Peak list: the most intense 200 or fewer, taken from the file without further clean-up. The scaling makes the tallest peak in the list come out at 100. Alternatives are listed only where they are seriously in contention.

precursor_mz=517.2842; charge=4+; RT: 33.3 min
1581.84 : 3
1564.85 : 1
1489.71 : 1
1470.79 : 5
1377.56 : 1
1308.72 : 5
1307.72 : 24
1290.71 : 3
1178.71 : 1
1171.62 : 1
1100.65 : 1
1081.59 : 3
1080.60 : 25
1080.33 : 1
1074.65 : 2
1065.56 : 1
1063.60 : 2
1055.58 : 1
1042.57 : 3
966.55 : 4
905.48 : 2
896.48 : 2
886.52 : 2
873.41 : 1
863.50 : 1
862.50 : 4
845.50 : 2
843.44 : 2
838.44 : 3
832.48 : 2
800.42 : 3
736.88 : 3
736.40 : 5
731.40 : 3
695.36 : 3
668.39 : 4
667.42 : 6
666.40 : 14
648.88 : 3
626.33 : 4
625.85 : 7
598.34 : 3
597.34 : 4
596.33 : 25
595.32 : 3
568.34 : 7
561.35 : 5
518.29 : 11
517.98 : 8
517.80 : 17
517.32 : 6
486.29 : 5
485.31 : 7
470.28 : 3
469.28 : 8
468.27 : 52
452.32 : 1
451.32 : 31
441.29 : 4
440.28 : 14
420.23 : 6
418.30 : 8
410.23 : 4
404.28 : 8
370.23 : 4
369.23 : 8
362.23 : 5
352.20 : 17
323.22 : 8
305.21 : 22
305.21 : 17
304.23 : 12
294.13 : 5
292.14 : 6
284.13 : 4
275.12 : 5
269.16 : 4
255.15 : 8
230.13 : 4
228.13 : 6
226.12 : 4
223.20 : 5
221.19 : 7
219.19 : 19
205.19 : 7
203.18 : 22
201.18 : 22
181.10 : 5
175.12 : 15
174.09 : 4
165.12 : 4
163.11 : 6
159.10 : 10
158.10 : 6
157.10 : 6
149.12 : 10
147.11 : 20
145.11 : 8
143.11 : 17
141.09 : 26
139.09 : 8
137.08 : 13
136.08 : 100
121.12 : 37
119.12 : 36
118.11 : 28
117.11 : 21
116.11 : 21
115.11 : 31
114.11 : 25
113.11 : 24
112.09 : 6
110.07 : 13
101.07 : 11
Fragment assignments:
y1 +R 175.12
y3 +PP 369.23
y6 +PVT 666.40
y9 +SGR 966.55
y10 +N 1080.60
y11 2+ +L 597.34
y12 2+ +G 625.85
y13 +G 1307.72
y14 +Y 1470.79
b1 +[iTRAQ8plex]-Y 468.27
y1-NH3 158.10
y2-NH3 255.15
y3-NH3 352.20
y8-NH3 862.50
y13-NH3 1290.71
y15-NH3 1581.84
a1 440.28
a2 568.34
a3 731.40
Q immonium 101.07
R-NH3 immonium 112.09
Y immonium 136.08
intact tag 305.21
tag reporter 113.11
tag reporter 114.11
tag reporter 115.11
tag reporter 116.11
tag reporter 117.11
tag reporter 118.11
tag reporter 119.12
tag reporter 121.12
Y immonium isotope 137.08
y3 isotope 370.23
b1 isotope 469.28
y8-NH3 isotope 863.50
y10 isotope 1081.59
y13 isotope 1308.72
Potential peptides:
1. [iTRAQ8plex]-YQYGGLNSGRPVTPPR [almost certain]
PTMs: an iTRAQ 8-plex tag on the N-terminus; Monoisotopic mass: 2065.1012 Da; Precursor mass error: +3.2 ppm; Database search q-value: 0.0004; Protein's organism: Homo sapiens; Neutral mass: 2065.108 Da; Order taken from the database: S8-R10, P11-T13

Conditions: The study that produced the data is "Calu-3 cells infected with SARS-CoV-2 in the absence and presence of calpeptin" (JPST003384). The sample originates from Homo sapiens. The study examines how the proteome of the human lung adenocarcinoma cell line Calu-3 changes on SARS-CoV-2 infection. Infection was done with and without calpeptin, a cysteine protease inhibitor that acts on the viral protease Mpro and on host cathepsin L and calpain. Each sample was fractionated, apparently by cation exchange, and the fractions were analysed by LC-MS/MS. Sample conditions: strain: Calu-3; material: cells. Proteins were subjected to digestion with trypsin. What were the spectra measured on? TripleTOF 5600.